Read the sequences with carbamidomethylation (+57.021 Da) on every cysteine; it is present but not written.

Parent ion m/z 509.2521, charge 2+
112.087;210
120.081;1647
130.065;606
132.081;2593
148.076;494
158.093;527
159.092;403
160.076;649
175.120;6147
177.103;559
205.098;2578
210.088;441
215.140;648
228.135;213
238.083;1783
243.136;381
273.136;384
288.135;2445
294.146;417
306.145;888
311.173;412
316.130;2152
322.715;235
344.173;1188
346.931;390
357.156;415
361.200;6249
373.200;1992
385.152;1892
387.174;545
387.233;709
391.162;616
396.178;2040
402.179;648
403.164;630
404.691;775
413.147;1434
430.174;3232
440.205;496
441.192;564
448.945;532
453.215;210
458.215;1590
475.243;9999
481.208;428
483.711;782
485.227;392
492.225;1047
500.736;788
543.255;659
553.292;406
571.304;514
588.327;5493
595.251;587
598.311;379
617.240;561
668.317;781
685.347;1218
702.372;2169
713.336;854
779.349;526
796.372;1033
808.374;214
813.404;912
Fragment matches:
- 175.120: y1 +R
- 361.200: y2 +W
- 475.243: y3 +N
- 588.327: y4 +I
- 702.372: y5 +N
- 430.174: b3 +[+42.0106]-CIN
- 158.093: y1-NH3
- 344.173: y2-NH3
- 458.215: y3-NH3
- 571.304: y4-NH3
- 685.347: y5-NH3
- 413.147: b3-NH3
- 402.179: a3
- 500.736: parent-NH3²⁺
- 228.135: internal IN
- 112.087: immonium R-NH3
- 159.092: immonium W
Candidates: {"[+42.0106]-CININWR": "99%"}
Formula: C44H68N14O12S; Mass error: +3.4 ppm; Share of listed intensity explained: 51%; Protein: Prolow-density lipoprotein receptor-related protein 1 (LRP1, Q07954); Protein positions: 989-995; Order not fixed by the main ion series: C1-I2

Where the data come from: The analysed material came from Homo sapiens. The protease here was trypsin. Fragmentation was carried out by HCD.